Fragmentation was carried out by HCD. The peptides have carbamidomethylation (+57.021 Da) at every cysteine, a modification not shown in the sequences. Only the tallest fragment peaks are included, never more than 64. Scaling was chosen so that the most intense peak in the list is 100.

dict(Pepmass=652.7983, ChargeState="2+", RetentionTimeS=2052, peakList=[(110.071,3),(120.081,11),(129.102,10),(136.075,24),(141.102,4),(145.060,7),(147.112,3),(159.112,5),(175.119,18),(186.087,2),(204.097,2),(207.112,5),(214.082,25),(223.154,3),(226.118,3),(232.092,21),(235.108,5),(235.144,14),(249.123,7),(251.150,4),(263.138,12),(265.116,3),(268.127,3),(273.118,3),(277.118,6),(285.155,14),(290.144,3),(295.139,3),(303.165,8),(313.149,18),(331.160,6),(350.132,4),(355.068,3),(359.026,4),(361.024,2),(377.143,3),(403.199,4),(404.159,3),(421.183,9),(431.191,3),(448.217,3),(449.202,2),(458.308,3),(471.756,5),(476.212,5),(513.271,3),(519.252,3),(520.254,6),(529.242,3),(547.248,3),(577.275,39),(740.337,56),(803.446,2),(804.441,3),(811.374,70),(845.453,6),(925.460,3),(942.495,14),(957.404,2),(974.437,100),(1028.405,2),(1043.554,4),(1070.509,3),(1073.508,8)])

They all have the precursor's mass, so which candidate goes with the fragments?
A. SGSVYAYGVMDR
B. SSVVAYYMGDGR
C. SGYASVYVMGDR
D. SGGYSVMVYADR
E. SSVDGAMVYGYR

A fits best.

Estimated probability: 99%
Annotated peaks: [(175.119, "y1"), (290.144, "y2"), (421.183, "y3"), (520.254, "y4"), (577.275, "y5"), (740.337, "y6"), (811.374, "y7"), (974.437, "y8"), (1073.508, "y9"), (145.060, "b2"), (232.092, "b3"), (331.160, "b4"), (273.118, "y2-17"), (404.159, "y3-17"), (957.404, "y8-17"), (214.082, "b3-18"), (313.149, "b4-18"), (476.212, "b5-18"), (547.248, "b6-18"), (204.097, "a3"), (303.165, "a4"), (207.112, "YA-28 internal"), (235.108, "YA internal"), (235.144, "VY-28 internal"), (263.138, "VY internal"), (136.075, "Imm-Y")]